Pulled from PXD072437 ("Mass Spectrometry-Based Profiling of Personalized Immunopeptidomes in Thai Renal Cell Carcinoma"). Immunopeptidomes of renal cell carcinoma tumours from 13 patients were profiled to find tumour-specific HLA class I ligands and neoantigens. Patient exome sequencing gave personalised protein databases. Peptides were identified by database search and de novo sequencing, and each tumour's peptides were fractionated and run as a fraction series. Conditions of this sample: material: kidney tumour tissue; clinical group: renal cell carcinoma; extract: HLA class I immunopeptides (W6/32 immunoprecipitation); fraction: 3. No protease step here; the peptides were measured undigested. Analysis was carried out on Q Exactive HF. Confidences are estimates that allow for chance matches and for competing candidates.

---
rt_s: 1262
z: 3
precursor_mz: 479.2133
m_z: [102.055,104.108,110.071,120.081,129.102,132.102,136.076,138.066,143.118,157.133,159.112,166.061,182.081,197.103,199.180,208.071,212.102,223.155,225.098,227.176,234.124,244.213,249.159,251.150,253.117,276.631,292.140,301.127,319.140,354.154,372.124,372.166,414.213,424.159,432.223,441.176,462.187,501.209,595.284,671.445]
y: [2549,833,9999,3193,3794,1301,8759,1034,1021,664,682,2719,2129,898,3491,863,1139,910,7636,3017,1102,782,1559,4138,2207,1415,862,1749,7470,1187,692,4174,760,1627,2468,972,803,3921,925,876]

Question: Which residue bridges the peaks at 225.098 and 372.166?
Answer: With a residue mass of 147.068, phenylalanine (F) matches the gap of 147.068.

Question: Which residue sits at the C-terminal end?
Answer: Y = tyrosine.

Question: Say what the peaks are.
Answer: 102.055: imm(E), 110.071: imm(H), 120.081: imm(F), 136.076: imm(Y), 182.081: y1+, 197.103: a2+, 212.102: int. PN, 223.155: int. IH-CO, 225.098: b2+, 251.150: int. IH, 301.127: y2-H2O+, 319.140: y2+, 354.154: b3-H2O+, 372.166: b3+, 414.213: y3-H2O+, 432.223: y3+, 501.209: b4+, 595.284: y4+

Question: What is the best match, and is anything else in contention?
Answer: SHFEPNEYIHY
Confidence in the match: 99%